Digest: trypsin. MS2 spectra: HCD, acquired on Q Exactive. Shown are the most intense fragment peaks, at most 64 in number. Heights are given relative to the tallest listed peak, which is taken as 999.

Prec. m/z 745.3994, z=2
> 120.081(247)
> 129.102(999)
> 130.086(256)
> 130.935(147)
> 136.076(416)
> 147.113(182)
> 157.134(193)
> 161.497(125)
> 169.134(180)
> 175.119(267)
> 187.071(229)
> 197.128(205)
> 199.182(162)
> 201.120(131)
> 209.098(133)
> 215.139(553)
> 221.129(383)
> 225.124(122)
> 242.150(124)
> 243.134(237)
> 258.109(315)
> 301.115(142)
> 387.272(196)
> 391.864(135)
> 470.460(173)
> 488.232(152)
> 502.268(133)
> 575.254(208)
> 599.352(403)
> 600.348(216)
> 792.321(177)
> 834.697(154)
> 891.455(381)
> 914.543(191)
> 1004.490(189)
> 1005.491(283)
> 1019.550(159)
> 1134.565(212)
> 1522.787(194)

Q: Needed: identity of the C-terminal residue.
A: Arginine (R)

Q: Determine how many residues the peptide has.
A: The peptide is 12 residues long.

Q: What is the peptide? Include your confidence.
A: EILDKYEPDVIR
P(correct): 0.99

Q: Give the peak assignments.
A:
m/z 215.139: a2
m/z 136.076: Imm-Y
m/z 599.352: y5
m/z 891.455: b7
m/z 175.119: y1
m/z 243.134: b2
m/z 387.272: y3
m/z 1019.550: y8
m/z 225.124: b2-H2O

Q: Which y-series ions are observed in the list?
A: y1, y3, y5 and y8.

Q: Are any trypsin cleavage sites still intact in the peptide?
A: Cleavage did not occur after K5; the total is 1.